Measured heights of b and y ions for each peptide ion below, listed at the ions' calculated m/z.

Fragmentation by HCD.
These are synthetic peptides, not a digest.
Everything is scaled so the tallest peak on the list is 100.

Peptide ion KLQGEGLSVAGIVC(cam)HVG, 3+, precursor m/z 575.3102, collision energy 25
mz: 175.108, int: 3 = y2; mz: 242.186, int: 5 = b2; mz: 286.136, int: 6 = y5^2; mz: 312.167, int: 15 = y3; mz: 342.679, int: 11 = y6^2
mz: 363.711, int: 2 = b7^2; mz: 370.245, int: 3 = b3; mz: 371.189, int: 7 = y7^2; mz: 406.708, int: 23 = y8^2; mz: 407.227, int: 12 = b8^2
mz: 456.242, int: 5 = y9^2; mz: 456.761, int: 10 = b9^2; mz: 472.197, int: 35 = y4; mz: 492.280, int: 18 = b10^2; mz: 520.790, int: 15 = b11^2
mz: 556.300, int: 5 = y11^2; mz: 556.309, int: 5 = b5; mz: 571.266, int: 64 = y5; mz: 577.332, int: 6 = b12^2; mz: 613.330, int: 5 = b6
mz: 626.867, int: 2 = b13^2; mz: 684.350, int: 15 = y6; mz: 726.414, int: 15 = b7; mz: 741.371, int: 100 = y7; mz: 775.411, int: 4 = b15^2
mz: 812.408, int: 49 = y8; mz: 813.446, int: 50 = b8; mz: 911.477, int: 5 = y9; mz: 912.515, int: 41 = b9; mz: 983.552, int: 8 = b10
mz: 998.509, int: 2 = y10; mz: 1040.573, int: 26 = b11; mz: 1153.658, int: 4 = b12

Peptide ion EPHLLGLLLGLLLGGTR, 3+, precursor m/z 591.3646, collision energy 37
mz: 175.119, int: 29 = y1; mz: 333.188, int: 16 = y3; mz: 390.210, int: 100 = y4; mz: 477.246, int: 5 = b4; mz: 503.294, int: 96 = y5
mz: 616.378, int: 52 = y6; mz: 729.462, int: 8 = y7; mz: 760.435, int: 33 = b7; mz: 786.483, int: 53 = y8; mz: 873.519, int: 28 = b8
mz: 899.567, int: 16 = y9; mz: 1043.625, int: 41 = b10; mz: 1156.709, int: 7 = b11

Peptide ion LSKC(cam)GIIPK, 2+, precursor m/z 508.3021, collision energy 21
mz: 147.113, int: 9 = y1; mz: 201.123, int: 8 = b2; mz: 244.166, int: 100 = y2; mz: 357.250, int: 14 = y3; mz: 408.244, int: 56 = y7^2
mz: 451.760, int: 60 = y8^2; mz: 527.355, int: 6 = y5; mz: 659.354, int: 14 = b6; mz: 687.386, int: 47 = y6; mz: 772.439, int: 78 = b7
mz: 815.481, int: 23 = y7; mz: 902.513, int: 7 = y8

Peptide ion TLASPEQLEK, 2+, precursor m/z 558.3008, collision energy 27
mz: 147.113, int: 2 = y1; mz: 215.139, int: 52 = b2; mz: 276.155, int: 1 = y2; mz: 286.176, int: 13 = b3; mz: 372.200, int: 8 = y6^2
mz: 373.208, int: 5 = b4; mz: 389.239, int: 2 = y3; mz: 415.716, int: 2 = y7^2; mz: 451.235, int: 1 = y8^2; mz: 507.777, int: 1 = y9^2
mz: 517.298, int: 2 = y4; mz: 599.304, int: 1 = b6; mz: 646.341, int: 1 = y5; mz: 727.362, int: 1 = b7; mz: 743.393, int: 33 = y6
mz: 830.425, int: 32 = y7; mz: 901.463, int: 100 = y8; mz: 969.489, int: 1 = b9; mz: 1014.547, int: 1 = y9

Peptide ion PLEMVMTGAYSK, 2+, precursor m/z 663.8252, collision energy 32
mz: 147.113, int: 30 = y1; mz: 211.144, int: 100 = b2; mz: 234.145, int: 16 = y2; mz: 340.187, int: 78 = b3; mz: 397.208, int: 17 = y3
mz: 468.245, int: 6 = y4; mz: 471.227, int: 43 = b4; mz: 525.267, int: 25 = y5; mz: 570.296, int: 21 = b5; mz: 626.314, int: 38 = y6
mz: 757.355, int: 64 = y7; mz: 856.423, int: 54 = y8; mz: 987.464, int: 49 = y9; mz: 1116.506, int: 90 = y10; mz: 1229.590, int: 27 = y11

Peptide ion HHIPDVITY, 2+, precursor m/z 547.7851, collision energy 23
mz: 182.081, int: 24 = y1; mz: 275.125, int: 6 = b2; mz: 283.129, int: 100 = y2; mz: 300.648, int: 2 = b5^2; mz: 350.182, int: 11 = b6^2
mz: 388.209, int: 19 = b3; mz: 396.213, int: 4 = y3; mz: 406.724, int: 26 = b7^2; mz: 457.248, int: 68 = b8^2; mz: 485.262, int: 1 = b4
mz: 495.281, int: 1 = y4; mz: 600.289, int: 5 = b5; mz: 699.357, int: 42 = b6; mz: 707.361, int: 4 = y6; mz: 812.441, int: 80 = b7
mz: 820.445, int: 1 = y7; mz: 913.489, int: 12 = b8

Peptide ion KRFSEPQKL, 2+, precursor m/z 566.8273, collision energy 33
mz: 260.197, int: 44 = y2; mz: 373.203, int: 16 = b6^2; mz: 437.233, int: 19 = b7^2; mz: 485.308, int: 10 = y4; mz: 501.280, int: 42 = b8^2
mz: 648.346, int: 87 = b5; mz: 745.399, int: 13 = b6; mz: 873.458, int: 100 = b7

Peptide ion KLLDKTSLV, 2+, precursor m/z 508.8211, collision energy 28
mz: 118.086, int: 11 = y1; mz: 231.170, int: 16 = y2; mz: 242.186, int: 20 = b2; mz: 318.202, int: 2 = y3; mz: 350.224, int: 2 = b6^2
mz: 355.270, int: 15 = b3; mz: 393.740, int: 4 = b7^2; mz: 450.282, int: 37 = b8^2; mz: 470.297, int: 21 = b4; mz: 547.345, int: 12 = y5
mz: 598.392, int: 9 = b5; mz: 662.372, int: 29 = y6; mz: 699.440, int: 8 = b6; mz: 775.456, int: 100 = y7; mz: 786.472, int: 17 = b7
mz: 888.540, int: 54 = y8; mz: 899.556, int: 15 = b8

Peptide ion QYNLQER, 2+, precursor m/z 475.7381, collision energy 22
mz: 175.119, int: 17 = y1; mz: 273.156, int: 2 = y4^2; mz: 292.129, int: 15 = b2; mz: 304.162, int: 53 = y2; mz: 330.177, int: 18 = y5^2
mz: 406.172, int: 4 = b3; mz: 411.709, int: 3 = y6^2; mz: 432.220, int: 100 = y3; mz: 519.256, int: 4 = b4; mz: 545.304, int: 39 = y4
mz: 647.315, int: 1 = b5; mz: 659.347, int: 64 = y5; mz: 776.357, int: 1 = b6; mz: 822.410, int: 10 = y6